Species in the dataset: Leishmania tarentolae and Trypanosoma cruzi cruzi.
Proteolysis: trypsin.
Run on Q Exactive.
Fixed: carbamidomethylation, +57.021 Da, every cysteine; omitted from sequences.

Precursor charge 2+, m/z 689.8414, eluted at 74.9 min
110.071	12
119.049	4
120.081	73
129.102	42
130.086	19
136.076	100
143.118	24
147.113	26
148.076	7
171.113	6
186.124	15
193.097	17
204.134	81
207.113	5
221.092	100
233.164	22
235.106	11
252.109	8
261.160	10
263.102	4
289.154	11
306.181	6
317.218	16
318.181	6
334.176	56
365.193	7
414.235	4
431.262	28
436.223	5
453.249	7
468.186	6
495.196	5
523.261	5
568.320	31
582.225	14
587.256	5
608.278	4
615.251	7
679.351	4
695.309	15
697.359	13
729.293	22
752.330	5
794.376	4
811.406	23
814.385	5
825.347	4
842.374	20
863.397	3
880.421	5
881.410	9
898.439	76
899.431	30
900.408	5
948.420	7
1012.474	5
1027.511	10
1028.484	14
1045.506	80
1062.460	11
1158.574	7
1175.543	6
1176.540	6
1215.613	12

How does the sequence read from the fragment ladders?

A precursor at m/z 689.8414 with charge 2+ means a neutral mass of 1377.668 Da.

Reading the y ions from the C-terminus, with water plus a proton (19.018) as the start:
y1 147.113: +128.095 = K
y2 204.134: +57.021 = G
y3 317.218: +113.084 = L/I
y4 431.262: +114.044 = N
y5 568.320: +137.058 = H
y6 697.359: +129.039 = E
y7 811.406: +114.047 = N
y8 898.439: +87.033 = S
y9 1045.506: +147.067 = F
y11 1215.613: +170.107 = a gap that may be A + V, or G + L/I (this step gives no order)
What is left from the last y ion to MH+: 163.06 = Y

Stepping through the b ions from the N-terminus, beginning from a proton (1.007):
b2 221.092: +220.085 = a gap that may be G + Y (this step gives no order)
b3 334.176: +113.084 = L/I
b ion 948.420: +614.244 = residues left unassigned
b ion 1062.460: +114.040 = N
b ion 1175.543: +113.083 = L/I
Step from the last b ion to MH+ less water: 185.12 = a gap that may be G + K (this step gives no order)

Joining the ladders at b 221.092 and y 1215.613: 57.02 = G

The peptide in the match is YGIFSNEHNIGK, at 1377.668 Da by calculation. The ladders do not distinguish L from I.

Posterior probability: 99%
Labelled peaks: 110.071 [immonium H], 120.081 [immonium F], 129.102 [y1-H2O], 130.086 [y1-NH3], 136.076 [immonium Y], 143.118 [internal GI-CO], 147.113 [y1], 171.113 [internal GI], 186.124 [y2-H2O], 193.097 [a2], 204.134 [y2], 207.113 [internal FS-CO], 221.092 [b2], 233.164 [internal IF-CO], 235.106 [internal FS], 252.109 [internal HN], 261.160 [internal IF], 306.181 [a3], 317.218 [y3], 318.181 [internal GIF], 334.176 [b3], 365.193 [internal HNI], 414.235 [y4-NH3], 431.262 [y4], 468.186 [internal SNEH], 495.196 [internal NEHN], 523.261 [y9++], 568.320 [y5], 608.278 [b11-NH3++], 679.351 [y6-H2O], 697.359 [y6], 794.376 [y7-NH3], 811.406 [y7], 880.421 [y8-H2O], 881.410 [y8-NH3], 898.439 [y8], 948.420 [b8], 1028.484 [y9-NH3], 1045.506 [y9], 1062.460 [b9], 1175.543 [b10], 1176.540 [b10 13C], 1215.613 [y11]